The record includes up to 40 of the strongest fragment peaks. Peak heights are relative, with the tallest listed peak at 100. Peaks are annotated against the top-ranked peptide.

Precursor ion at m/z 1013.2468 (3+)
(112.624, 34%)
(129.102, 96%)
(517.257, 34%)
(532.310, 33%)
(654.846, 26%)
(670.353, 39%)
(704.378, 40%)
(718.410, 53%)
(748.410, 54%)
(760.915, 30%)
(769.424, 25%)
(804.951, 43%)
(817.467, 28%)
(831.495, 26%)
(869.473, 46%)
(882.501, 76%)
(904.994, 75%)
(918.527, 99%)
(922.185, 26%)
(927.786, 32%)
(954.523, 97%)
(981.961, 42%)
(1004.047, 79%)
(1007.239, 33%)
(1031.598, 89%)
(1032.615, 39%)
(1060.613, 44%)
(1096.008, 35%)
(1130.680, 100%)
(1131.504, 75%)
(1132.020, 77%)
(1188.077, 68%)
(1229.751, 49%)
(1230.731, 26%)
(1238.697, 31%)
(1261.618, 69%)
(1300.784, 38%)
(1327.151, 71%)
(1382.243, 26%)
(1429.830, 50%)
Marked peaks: y4 532.310 | y6 718.410 | y7 831.495 | y8 918.527 | y10 1130.680 | y11 1229.751 | y12 1300.784 | y13 1429.830 | b6 670.353 | b7 769.424 | b8 882.501 | b13(2+) 748.410 | b14(2+) 804.951 | b15(2+) 869.473 | b16(2+) 904.994 | b17(2+) 954.523 | b19(2+) 1060.613 | y1-18 129.102 | prec-18(3+) 1007.239
Matches:
1. ITRPSDVLKLDQEIEAVVLSISVKEQK	near certain, 99%
Modified residues: none; Monoisotopic mass: 3036.7071 Da; Intensity explained: 52%; From protein: 30S ribosomal protein S1 (Amuc_0247, B2UME1); Protein positions: 309-335; Order taken from the database: I1-D6, K9-E13, V18-L19, S22-V23, K24-K27

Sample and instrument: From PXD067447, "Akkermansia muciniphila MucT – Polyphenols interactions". Sample organism: Akkermansia muciniphila ATCC BAA-835. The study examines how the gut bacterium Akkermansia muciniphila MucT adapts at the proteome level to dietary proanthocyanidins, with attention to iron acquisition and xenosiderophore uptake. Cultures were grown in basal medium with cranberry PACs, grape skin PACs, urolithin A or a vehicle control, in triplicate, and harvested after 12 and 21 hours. Sample conditions: strain: MucT (ATCC BAA-835); material: cells; medium: basal medium; treatment: vehicle control; time: 12 h. Proteolytic enzyme: trypsin. Tandem mass spectra were obtained on Orbitrap Exploris 480 by means of HCD fragmentation.